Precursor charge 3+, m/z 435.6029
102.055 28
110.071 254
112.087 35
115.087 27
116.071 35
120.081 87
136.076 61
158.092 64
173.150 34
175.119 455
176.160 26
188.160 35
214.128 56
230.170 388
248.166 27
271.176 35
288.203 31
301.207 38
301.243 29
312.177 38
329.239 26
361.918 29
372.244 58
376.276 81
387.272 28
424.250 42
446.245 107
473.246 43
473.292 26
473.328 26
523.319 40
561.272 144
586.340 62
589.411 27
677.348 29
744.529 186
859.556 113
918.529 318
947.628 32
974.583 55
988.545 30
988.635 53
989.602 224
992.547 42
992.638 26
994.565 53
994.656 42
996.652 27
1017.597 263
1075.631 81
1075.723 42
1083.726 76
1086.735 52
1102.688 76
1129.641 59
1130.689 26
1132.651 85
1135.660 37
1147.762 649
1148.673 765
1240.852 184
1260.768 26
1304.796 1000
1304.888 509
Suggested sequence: (+229.16)-TDDK(+229.16)VIR
Assignment confidence: 99%
Mods: a TMT 6/10/11-plex tag on the N-terminus and a TMT 6/10/11-plex tag on K4; Explained intensity: 46%; Bonds covered: 6 of 6; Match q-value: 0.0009; Protein: Constitutive coactivator of PPAR-gamma-like protein 1 (FAM120A, Q9NZB2); Position in protein: 314-320; Taxon: Homo sapiens; Observed mass: 1303.787 Da; Order not shown by the fragments: none
Fragment assignments: 175.119 -> y1+ +R, 288.203 -> y2+ +I, 387.272 -> y3+ +V, 744.529 -> y4+ +K(+229.16), 859.556 -> y5+ +D, 974.583 -> y6+ +D, 446.245 -> b2+ +(+229.16)-TD, 561.272 -> b3+ +D, 918.529 -> b4+ +K(+229.16), 1017.597 -> b5+ +V, 1130.689 -> b6+ +I, 158.092 -> y1-NH3+, 271.176 -> y2-NH3+, 989.602 -> a5+, 1102.688 -> a6+, 1304.796 -> parent+, 112.087 -> imm. R-NH3, 230.170 -> whole tag

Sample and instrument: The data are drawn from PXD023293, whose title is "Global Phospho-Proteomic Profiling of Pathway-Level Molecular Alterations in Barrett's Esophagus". Species sampled: Homo sapiens. Conditions of this sample: material: esophageal biopsy; multiplexed: Barrett's esophagus, paired adjacent normal and non-Barrett's control biopsies. Proteolysis: trypsin. What were the spectra measured on? Q Exactive HF-X. Fragment m/z values are singly charged equivalents where a charge could be assigned, and as recorded otherwise.